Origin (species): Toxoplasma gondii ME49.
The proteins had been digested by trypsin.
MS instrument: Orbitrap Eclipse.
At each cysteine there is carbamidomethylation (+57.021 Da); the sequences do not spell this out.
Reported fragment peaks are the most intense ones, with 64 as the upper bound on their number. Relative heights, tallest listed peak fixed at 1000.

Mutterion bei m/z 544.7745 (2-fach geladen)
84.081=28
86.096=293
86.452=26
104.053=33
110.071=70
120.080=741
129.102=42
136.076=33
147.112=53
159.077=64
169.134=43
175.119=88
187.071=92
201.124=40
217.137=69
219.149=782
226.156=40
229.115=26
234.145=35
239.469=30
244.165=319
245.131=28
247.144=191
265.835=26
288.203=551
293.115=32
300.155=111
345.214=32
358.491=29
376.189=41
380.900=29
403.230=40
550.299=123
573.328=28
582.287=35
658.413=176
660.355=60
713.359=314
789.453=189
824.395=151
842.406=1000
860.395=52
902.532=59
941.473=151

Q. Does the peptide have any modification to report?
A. No reportable modification.

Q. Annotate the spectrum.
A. y(1)+ at 175.119, y(2)+ at 288.203, y(3)+ at 403.230, y(4)+ at 550.299, y(5)+ at 713.359, y(6)+ at 842.406, y(7)+ at 941.473, b(2)+ at 247.144, b(3)+ at 376.189, y(6)-H2O+ at 824.395, a(2)+ at 219.149, int EY at 293.115, L/I immonium at 86.096, F immonium at 120.080, Y immonium at 136.076

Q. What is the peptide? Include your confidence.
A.
1. FVEYFDLR: 0.99

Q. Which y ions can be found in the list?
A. y1, y2, y3, y4, y5, y6 and y7.

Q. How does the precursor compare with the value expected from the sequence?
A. A theoretical m/z of 544.7742 puts the error at +0.6 ppm.